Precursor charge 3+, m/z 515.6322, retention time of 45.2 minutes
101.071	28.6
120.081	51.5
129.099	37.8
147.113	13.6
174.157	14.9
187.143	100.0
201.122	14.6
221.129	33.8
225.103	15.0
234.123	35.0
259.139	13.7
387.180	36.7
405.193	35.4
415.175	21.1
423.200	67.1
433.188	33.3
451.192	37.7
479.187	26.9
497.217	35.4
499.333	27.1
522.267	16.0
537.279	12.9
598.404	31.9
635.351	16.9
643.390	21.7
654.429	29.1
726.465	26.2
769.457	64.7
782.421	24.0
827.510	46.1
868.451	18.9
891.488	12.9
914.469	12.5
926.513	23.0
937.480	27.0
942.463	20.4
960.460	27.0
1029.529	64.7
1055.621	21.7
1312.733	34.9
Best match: TLQFDITQVVRPK
Certainty: confident
Modified residues: none | Elemental formula: C70H117N19O20 | Error: +1.6 ppm | Share of listed intensity explained: 36% | Backbone bonds with an ion: 6 of 12 | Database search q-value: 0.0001 | Observed mass: 1543.875 Da | Residues whose order the peaks leave open: T1-F4, D5-I6, V10-P12
Fragment annotation:
| m/z | ion |
|---|---|
| 147.11 | y1 +K |
| 499.33 | y4 +VRP |
| 598.40 | y5 +V |
| 726.47 | y6 +Q |
| 827.51 | y7 +T |
| 1055.62 | y9 +DI |
| 1312.73 | y11-H2O |
| 1029.53 | b9-NH3 |
| 187.14 | a2 |
| 101.07 | immonium Q |
| 120.08 | immonium F |

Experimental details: The digest was prepared with trypsin.